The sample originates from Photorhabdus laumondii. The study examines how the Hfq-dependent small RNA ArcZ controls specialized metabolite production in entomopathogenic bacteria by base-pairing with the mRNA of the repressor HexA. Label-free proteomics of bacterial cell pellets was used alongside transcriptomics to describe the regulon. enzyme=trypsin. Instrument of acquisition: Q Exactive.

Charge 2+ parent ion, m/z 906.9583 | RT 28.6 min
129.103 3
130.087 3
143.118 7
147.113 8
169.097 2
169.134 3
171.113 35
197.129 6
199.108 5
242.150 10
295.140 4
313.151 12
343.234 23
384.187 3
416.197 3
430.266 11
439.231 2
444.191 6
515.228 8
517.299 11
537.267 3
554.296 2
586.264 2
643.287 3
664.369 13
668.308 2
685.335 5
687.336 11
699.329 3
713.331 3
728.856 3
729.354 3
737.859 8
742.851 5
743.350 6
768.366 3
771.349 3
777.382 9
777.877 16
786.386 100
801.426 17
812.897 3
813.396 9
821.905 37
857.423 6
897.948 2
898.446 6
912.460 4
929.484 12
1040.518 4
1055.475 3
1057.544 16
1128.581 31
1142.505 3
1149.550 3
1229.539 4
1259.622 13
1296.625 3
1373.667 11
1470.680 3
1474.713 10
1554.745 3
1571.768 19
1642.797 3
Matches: {"VAAPTNMAQQHFSSPVK": "very strong, 99%"}
Mods: none; Calculated mass: 1811.8989 Da; Precursor error: +1.8 ppm; Explained intensity: 93%; Bonds covered: 15 of 16; Taxon: Photorhabdus laumondii; Precursor neutral mass: 1811.902 Da
Matched peaks:
786.39  y14++
821.91  y15++
171.11  b2
1128.58  y10
343.23  y3
1571.77  y14
801.43  y7
1057.54  y9
777.88  y14-NH3++
664.37  y6
1259.62  y11
313.15  int(PTN)
929.48  y8
517.30  y5
430.27  y4
1373.67  y12
687.34  y12++
242.15  b3
1474.71  y13
813.40  y15-NH3++
777.38  y14-H2O++
737.86  y13++
147.11  y1
515.23  int(PTNMA)
143.12  a2
444.19  int(PTNM)
898.45  precursor-NH3++
197.13  int(PV)
857.42  y16++
685.34  b7
199.11  int(PT)
295.14  int(PTN-H2O)
1040.52  y9-NH3
912.46  y8-NH3
643.29  int(PTNMAQ)
129.10  y1-H2O
812.90  y15-H2O++
1642.80  y15
729.35  y13-H2O++ iso1
169.13  int(PV-CO)
1470.68  b14
728.86  y13-H2O++
130.09  y1-NH3
537.27  b6-NH3
1149.55  b11
384.19  int(APTN)
1554.75  y14-NH3
1296.63  b12
169.10  int(AP)
668.31  b7-NH3
554.30  b6
897.95  precursor-H2O++